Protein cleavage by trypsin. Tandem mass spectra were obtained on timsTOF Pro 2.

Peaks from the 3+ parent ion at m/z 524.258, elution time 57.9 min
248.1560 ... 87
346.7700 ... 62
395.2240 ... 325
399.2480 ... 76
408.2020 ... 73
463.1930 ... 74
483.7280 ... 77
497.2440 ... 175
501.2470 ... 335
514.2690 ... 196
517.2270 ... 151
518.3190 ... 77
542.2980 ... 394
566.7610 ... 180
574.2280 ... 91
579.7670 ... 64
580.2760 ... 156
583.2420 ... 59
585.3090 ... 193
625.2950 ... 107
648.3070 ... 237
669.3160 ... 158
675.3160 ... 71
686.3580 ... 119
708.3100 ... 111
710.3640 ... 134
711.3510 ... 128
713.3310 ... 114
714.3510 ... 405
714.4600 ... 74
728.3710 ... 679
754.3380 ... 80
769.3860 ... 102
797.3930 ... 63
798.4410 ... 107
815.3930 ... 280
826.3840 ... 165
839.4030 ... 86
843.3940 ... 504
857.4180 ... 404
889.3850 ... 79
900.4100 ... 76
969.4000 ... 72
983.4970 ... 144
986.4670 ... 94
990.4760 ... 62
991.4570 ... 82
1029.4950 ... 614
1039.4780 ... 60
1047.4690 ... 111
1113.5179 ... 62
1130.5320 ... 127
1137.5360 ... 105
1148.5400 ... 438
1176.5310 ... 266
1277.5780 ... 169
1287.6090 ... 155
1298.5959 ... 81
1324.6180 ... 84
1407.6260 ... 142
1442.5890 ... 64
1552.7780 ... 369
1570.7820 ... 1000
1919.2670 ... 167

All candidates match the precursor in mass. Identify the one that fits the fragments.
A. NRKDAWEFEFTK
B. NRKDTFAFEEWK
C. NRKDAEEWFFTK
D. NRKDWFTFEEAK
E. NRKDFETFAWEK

Which one? C, NRKDAEEWFFTK.

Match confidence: 0.99
Marked peaks:
mz,ion
728.3710,y5
1029.4950,b8
843.3940,b7
1148.5400,a9
714.3510,b6
857.4180,y6
542.2980,y4
395.2240,y3
815.3930,a7
1176.5310,b9
514.2690,b4
585.3090,b5
497.2440,b4-NH3
826.3840,b7-NH3
1407.6260,b11-NH3
710.3640,y5-H2O
711.3510,y5-NH3
686.3580,a6
986.4670,y7
248.1560,y2
839.4030,y6-H2O
399.2480,b3
463.1930,internal-EWF
579.7670,b9-H2O(2+)
1039.4780,y8-H2O